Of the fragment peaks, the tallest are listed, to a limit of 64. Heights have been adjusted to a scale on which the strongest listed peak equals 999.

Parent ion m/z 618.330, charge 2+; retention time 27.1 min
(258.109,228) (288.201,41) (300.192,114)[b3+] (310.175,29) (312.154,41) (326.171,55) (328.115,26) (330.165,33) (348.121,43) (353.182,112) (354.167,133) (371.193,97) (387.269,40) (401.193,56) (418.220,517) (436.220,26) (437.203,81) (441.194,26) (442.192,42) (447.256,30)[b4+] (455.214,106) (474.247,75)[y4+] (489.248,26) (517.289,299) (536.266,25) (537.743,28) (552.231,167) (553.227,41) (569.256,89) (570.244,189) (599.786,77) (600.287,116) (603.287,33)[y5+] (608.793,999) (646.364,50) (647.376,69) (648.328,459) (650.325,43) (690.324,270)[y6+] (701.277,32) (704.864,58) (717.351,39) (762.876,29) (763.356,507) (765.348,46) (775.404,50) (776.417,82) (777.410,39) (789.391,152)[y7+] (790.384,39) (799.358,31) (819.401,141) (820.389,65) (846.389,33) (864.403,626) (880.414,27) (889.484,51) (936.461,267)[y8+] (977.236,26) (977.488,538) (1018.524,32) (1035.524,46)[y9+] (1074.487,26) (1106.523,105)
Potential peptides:
  SLVFVSEPMAR, probability 90%
Molecular formula: C55H90N14O16S | Theoretical neutral mass: 1234.6380 Da | Protein: Sigma-54 dependent DNA-binding reponse regulator (MXAN_3811, Q1D5T0) | Position in protein: 148-158
Likely co-fragmented peptide: QELTDMVWGR (2+), giving 258.109 -> b2+; 371.193 -> b3+; 418.220 -> y3+; 517.289 -> y4+; 648.328 -> y5+; 763.356 -> y6+; 864.403 -> y7+; 977.488 -> y8+; 1106.523 -> y9+

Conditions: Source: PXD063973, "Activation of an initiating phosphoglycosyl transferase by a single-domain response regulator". The sample under study is from Myxococcus xanthus DK 1622. Recorded for this sample: strain: DK1622 background; material: cells. Protease used: trypsin. Fragmentation by HCD; spectra measured on Orbitrap Exploris 480.